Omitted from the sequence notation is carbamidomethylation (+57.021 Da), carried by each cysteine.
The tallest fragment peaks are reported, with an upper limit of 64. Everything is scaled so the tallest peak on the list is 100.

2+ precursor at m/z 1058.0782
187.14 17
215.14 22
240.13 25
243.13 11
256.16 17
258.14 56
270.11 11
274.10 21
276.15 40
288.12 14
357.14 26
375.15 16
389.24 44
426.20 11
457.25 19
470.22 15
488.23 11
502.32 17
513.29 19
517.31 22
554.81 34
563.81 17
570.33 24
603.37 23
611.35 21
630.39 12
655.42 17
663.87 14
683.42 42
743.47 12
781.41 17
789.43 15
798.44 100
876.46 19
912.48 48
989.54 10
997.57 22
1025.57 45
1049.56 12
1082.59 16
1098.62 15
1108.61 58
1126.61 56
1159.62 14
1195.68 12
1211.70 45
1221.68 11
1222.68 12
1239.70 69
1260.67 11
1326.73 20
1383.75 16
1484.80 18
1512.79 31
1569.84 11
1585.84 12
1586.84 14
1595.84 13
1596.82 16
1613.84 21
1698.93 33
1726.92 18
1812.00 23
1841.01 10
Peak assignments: 187.14 int LT-CO, 215.14 int LT, 243.13 int LE, 258.14 y2-H2O, 270.11 int GET-H2O, 274.10 int SGE, 276.15 y2, 288.12 int GET, 375.15 int SGET, 389.24 y3, 457.25 b5, 502.32 y4, 513.29 b10^2, 554.81 b11-H2O^2, 563.81 b11^2, 570.33 b6, 603.37 y5, 611.35 b12-H2O^2, 655.42 a7, 663.87 b13^2, 683.42 b7, 781.41 b8-NH3, 789.43 y7, 798.44 b8, 876.46 y8, 912.48 b9, 989.54 y9, 997.57 a10, 1025.57 b10, 1049.56 parent-NH3^2, 1098.62 a11, 1108.61 b11-H2O, 1126.61 b11, 1211.70 a12, 1221.68 b12-H2O, 1222.68 b12-NH3, 1239.70 b12, 1326.73 b13, 1383.75 b14, 1484.80 a15, 1512.79 b15, 1585.84 a16, 1586.84 a16 13C, 1595.84 b16-H2O, 1596.82 b16-NH3, 1613.84 b16, 1698.93 a17, 1726.92 b17
Peptide call: RGSGVLIDNLTISGETLLEK [high, 99%]
Chemical formula: C91H159N25O32
Backbone bonds with an ion: 14 of 19
Organism: Flavobacterium johnsoniae

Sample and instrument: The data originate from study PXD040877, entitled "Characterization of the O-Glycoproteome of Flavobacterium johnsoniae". Organism(s): Flavobacterium johnsoniae UW101. Experimental condition: strain: UW101; material: soluble fraction; extract: SDS-PAGE gel bands, trypsin digest. The protease here was trypsin. Instrument for these spectra: Orbitrap Fusion Lumos.